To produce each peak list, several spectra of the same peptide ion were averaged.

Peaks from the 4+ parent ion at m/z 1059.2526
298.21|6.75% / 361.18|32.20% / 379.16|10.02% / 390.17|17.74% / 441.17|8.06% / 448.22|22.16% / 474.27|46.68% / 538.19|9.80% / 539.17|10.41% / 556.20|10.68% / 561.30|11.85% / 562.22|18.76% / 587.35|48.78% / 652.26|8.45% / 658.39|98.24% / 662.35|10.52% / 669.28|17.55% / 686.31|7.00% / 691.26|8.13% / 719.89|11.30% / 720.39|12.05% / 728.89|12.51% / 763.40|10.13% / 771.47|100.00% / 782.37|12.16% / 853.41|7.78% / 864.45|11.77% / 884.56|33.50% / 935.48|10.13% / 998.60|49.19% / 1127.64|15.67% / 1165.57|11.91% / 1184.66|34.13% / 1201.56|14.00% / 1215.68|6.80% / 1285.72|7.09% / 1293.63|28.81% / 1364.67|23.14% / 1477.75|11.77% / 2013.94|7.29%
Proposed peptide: Q(pyro)NEVNVRDFIQKNYTPYEGDESFLAGATEATTTLWDK
Conf.: probable, 90%
Modified residues: cyclisation to pyroglutamate on Q1
Explained intensity: 20%
Bonds covered: 11 of 36
Species: Escherichia coli
Fragment ions:
298.21|6.75% "none" / 361.18|32.20% "none" / 379.16|10.02% "none" / 390.17|17.74% "none" / 441.17|8.06% "none" / 448.22|22.16% "y3" / 474.27|46.68% "none" / 538.19|9.80% "none" / 539.17|10.41% "none" / 556.20|10.68% "none" / 561.30|11.85% "y4" / 562.22|18.76% "none" / 587.35|48.78% "none" / 652.26|8.45% "none" / 658.39|98.24% "none" / 662.35|10.52% "y5" / 669.28|17.55% "none" / 686.31|7.00% "none" / 691.26|8.13% "none" / 719.89|11.30% "none" / 720.39|12.05% "none" / 728.89|12.51% "none" / 763.40|10.13% "y6" / 771.47|100.00% "none" / 782.37|12.16% "none" / 853.41|7.78% "none" / 864.45|11.77% "y7" / 884.56|33.50% "none" / 935.48|10.13% "y8" / 998.60|49.19% "none" / 1127.64|15.67% "none" / 1165.57|11.91% "y10" / 1184.66|34.13% "none" / 1201.56|14.00% "y22²⁺" / 1215.68|6.80% "none" / 1285.72|7.09% "none" / 1293.63|28.81% "y12" / 1364.67|23.14% "y13" / 1477.75|11.77% "y14" / 2013.94|7.29% "none"

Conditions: The origin of the sample is Escherichia coli. Frag. method: HCD.